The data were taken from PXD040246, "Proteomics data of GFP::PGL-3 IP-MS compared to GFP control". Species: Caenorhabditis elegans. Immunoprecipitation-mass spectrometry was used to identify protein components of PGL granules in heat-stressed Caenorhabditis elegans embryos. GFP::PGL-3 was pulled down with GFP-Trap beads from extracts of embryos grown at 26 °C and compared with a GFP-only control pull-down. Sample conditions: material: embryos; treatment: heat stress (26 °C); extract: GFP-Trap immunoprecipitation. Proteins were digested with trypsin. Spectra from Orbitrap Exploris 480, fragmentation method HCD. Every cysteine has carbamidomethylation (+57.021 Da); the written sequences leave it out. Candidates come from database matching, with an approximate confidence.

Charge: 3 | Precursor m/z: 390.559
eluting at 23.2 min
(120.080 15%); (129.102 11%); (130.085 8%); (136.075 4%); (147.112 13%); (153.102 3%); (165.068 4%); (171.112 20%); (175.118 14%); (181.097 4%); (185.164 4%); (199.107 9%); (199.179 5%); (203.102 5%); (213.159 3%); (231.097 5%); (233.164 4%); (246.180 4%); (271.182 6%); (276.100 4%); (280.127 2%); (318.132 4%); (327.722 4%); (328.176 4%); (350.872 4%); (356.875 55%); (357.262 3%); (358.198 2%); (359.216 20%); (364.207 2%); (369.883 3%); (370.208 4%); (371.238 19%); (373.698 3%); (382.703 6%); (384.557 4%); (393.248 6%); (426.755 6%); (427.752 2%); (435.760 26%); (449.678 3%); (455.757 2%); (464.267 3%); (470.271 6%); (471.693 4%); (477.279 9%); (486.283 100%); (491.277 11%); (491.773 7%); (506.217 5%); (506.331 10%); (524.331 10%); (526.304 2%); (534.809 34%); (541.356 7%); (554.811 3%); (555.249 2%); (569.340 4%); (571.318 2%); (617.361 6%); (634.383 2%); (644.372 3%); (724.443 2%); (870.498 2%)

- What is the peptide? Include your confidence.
  1. TPTESLPLRR	high, 99%

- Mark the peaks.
  y1 at 175.118, y4 at 541.356, y4 2+ at 271.182, y5 2+ at 327.722, y6 2+ at 371.238, y7 2+ at 435.760, y8 2+ at 486.283, y9 2+ at 534.809, y9 3+ at 356.875, b2 at 199.107, y4-NH3 at 524.331, y6-NH3 at 724.443, y7-H2O 2+ at 426.755, y8-H2O 2+ at 477.279, b2-H2O at 181.097, a2 at 171.112, p-H2O 3+ at 384.557, internal TE-CO at 203.102, internal TE at 231.097